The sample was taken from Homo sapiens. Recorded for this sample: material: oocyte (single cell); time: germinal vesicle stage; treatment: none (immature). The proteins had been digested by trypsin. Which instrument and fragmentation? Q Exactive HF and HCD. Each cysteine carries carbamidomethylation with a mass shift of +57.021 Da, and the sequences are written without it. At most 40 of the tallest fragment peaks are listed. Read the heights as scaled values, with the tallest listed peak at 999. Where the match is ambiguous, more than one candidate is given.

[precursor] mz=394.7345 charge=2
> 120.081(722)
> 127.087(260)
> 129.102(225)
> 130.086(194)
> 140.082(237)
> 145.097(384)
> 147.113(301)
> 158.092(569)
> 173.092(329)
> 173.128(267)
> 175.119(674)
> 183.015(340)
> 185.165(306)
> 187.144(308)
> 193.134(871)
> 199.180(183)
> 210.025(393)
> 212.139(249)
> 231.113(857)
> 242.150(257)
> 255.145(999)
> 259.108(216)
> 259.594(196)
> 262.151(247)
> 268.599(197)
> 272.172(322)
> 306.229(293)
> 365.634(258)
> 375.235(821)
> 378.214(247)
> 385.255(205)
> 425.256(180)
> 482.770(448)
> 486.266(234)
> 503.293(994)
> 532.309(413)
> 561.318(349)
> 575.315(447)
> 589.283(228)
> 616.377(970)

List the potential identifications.
ATLQLSR 0.99

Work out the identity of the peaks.
* 175.119 = y1 +R
* 262.151 = y2 +S
* 375.235 = y3 +L
* 503.293 = y4 +Q
* 616.377 = y5 +L
* 173.092 = b2 +AT
* 158.092 = y1-NH3
* 486.266 = y4-NH3
* 145.097 = a2